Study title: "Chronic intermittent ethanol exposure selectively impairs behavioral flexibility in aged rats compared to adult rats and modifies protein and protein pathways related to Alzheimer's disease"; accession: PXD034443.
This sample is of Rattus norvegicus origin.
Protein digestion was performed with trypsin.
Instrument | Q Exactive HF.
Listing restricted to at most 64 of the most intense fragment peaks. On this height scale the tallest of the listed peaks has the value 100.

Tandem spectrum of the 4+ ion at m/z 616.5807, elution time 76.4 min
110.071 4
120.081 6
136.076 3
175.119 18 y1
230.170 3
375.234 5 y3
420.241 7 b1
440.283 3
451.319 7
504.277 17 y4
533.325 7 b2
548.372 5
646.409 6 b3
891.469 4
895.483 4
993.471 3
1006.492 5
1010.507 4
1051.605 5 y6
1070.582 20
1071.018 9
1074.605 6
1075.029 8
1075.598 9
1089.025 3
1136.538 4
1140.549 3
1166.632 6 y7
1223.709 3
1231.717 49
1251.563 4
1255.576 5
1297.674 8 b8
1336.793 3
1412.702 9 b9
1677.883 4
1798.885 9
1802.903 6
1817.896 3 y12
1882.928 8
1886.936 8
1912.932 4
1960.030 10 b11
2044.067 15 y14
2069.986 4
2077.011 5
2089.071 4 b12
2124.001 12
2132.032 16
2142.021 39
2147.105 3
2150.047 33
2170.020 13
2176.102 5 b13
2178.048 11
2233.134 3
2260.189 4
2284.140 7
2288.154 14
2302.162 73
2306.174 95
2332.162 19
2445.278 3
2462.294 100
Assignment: (tmtpro)-DLILQC(cam)LDDK(tmtpro)DESIR plus a sodium ion in place of a proton (+21.982 Da), site not determined
How sure: 0.90
Next best: none
From protein: AP-3 complex subunit delta-1 (Ap3d1, F7F0K5) | Residues: 343-357 | Organism: Rattus norvegicus